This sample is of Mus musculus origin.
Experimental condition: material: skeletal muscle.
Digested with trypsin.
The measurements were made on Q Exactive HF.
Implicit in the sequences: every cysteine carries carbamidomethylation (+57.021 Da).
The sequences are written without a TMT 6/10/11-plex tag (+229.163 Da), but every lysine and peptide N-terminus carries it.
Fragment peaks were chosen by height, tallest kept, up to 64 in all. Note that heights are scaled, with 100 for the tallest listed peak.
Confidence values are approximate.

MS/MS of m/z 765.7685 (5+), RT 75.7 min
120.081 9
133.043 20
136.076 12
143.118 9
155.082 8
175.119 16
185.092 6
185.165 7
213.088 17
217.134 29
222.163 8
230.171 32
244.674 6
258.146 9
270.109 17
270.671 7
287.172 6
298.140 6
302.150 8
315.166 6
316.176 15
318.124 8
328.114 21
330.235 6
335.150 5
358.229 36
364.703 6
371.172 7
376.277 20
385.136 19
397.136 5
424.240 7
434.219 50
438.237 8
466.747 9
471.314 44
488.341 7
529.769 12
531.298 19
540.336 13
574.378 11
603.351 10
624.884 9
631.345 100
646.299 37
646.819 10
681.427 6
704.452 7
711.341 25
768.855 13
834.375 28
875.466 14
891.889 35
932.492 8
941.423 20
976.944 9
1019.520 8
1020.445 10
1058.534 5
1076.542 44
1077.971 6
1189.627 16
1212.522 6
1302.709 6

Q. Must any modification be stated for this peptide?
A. Modifications to report: none.

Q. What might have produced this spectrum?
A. QICPFGSGIIVGPDDSAVDMDECKEPDVCR
How sure: 99%
Not ruled out: nothing close

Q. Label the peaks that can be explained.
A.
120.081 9 immonium F
133.043 20 immonium C(cam)
136.076 12 ?
143.118 9 ?
155.082 8 internal GP
175.119 16 y1
185.092 6 internal PD-CO
185.165 7 ?
213.088 17 internal PD
217.134 29 ?
222.163 8 ?
230.171 32 cleaved tag
244.674 6 ?
258.146 9 internal SGI
270.109 17 internal GPD
270.671 7 ?
287.172 6 ?
298.140 6 ?
302.150 8 internal PFG
315.166 6 internal GSGI
316.176 15 ?
318.124 8 y2-NH3
328.114 21 internal PDD
330.235 6 a1
335.150 5 y2
358.229 36 b1
364.703 6 ?
371.172 7 internal ICP
376.277 20 ?
385.136 19 internal GPDD
397.136 5 ?
424.240 7 ?
434.219 50 y3
438.237 8 ?
466.747 9 ?
471.314 44 b2
488.341 7 ?
529.769 12 ?
531.298 19 ?
540.336 13 ?
574.378 11 ?
603.351 10 a3
624.884 9 ?
631.345 100 b3
646.299 37 y5
646.819 10 y8++
681.427 6 ?
704.452 7 ?
711.341 25 y9++
768.855 13 y10++
834.375 28 y11++
875.466 14 b5
891.889 35 y12++
932.492 8 b6
941.423 20 y13++
976.944 9 y14++
1019.520 8 b7
1020.445 10 ?
1058.534 5 b8-H2O
1076.542 44 b8
1077.971 6 y16++
1189.627 16 b9
1212.522 6 y19++
1302.709 6 b10

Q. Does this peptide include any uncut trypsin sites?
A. n = 1; after K24.

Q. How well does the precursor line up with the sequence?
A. The deviation from the calculated m/z of 765.7659 is +3.4 ppm.

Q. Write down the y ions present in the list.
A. y1, y2, y3, y5, y8, y9, y10, y11, y12, y13, y14, y16 and y19.